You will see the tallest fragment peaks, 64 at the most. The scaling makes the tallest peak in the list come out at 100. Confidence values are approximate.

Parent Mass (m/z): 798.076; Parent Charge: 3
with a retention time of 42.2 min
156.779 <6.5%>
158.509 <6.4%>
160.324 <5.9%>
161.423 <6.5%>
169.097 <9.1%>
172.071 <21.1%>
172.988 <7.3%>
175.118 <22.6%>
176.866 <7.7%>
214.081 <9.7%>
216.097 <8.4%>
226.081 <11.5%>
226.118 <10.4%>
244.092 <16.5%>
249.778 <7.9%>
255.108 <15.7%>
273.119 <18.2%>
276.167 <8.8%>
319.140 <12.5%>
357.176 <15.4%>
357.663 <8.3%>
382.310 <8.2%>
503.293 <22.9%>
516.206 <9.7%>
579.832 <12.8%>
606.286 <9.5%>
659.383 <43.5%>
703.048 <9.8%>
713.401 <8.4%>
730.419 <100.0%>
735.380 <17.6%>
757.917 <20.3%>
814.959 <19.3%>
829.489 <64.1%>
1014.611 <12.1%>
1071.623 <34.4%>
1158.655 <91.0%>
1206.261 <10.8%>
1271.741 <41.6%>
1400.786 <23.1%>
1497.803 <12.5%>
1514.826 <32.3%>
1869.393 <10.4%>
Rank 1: NGTSSGNFLNELSGK(cam)VAGVNITR (90%)
PTMs: carbamidomethylation on K15
Calculated mass: 2391.2143 Da
Intensity explained: 78%
From protein: SusC-like TonB-dependent receptor (Fjoh_0403, A5FMY7)
Protein positions: 133-155
Neutral mass: 2391.206 Da
Assigned peaks:
172.071 b2
175.118 y1
216.097 internal NE-CO
226.081 internal NE-H2O
244.092 internal NE
255.108 b3-H2O
273.119 b3
276.167 y2
319.140 internal GNF
357.176 internal LNE
503.293 y4
579.832 y11++
659.383 y6
730.419 y7
757.917 y14++
829.489 y8
1014.611 y9
1071.623 y10
1158.655 y11
1271.741 y12
1400.786 y13
1497.803 y14-NH3
1514.826 y14

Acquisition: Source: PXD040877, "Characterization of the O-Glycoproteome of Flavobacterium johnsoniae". The sample originates from Flavobacterium johnsoniae UW101. Sample details: strain: UW101; extract: SDS-PAGE gel bands, trypsin digest. For digestion, trypsin was used. For these measurements the instrument was Orbitrap Fusion Lumos.